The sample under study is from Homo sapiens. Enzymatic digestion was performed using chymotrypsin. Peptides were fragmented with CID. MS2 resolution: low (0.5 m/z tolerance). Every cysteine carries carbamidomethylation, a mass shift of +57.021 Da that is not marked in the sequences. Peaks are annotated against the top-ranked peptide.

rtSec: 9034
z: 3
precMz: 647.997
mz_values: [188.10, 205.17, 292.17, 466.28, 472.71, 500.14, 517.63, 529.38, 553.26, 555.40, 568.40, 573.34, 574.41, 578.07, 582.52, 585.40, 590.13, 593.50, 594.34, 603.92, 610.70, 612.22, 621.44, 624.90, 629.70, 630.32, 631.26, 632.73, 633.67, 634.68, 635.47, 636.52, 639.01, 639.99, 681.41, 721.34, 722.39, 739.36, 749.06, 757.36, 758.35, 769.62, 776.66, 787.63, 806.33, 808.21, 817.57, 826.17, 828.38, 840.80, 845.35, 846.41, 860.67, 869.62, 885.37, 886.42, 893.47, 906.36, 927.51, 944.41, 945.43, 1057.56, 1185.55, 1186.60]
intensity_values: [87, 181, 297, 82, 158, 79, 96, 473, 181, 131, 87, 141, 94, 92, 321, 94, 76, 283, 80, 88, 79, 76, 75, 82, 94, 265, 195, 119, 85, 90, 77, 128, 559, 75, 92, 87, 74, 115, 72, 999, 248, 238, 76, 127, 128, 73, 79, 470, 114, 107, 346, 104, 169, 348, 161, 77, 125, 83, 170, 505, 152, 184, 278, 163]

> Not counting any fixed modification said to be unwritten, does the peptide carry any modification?
The answer is no.

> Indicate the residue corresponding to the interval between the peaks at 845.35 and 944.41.
Observed 99.06, residue mass 99.07, matched to valine (V).

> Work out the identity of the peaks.
205.17,y1
292.17,y2
573.34,y5
757.36,y7
885.37,y8
500.14,b5
845.35,b8
944.41,b9
472.71,b9 2+
1057.56,b10
529.38,b10 2+
1185.55,b11
593.50,b11 2+
769.62,b15 2+
826.17,b16 2+
869.62,b17 2+
739.36,y7-H2O
828.38,b8-NH3
758.35,y7 isotope
846.41,b8 isotope
886.42,y8 isotope
945.43,b9 isotope
1186.60,b11 isotope

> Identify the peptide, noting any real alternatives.
LNSNAMDVVLQPSPALSW (prob. 99%)

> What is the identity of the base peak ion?
The ion y7 gives the peak at m/z 757.36; it corresponds to the last 7 residues (PSPALSW), charge 1+.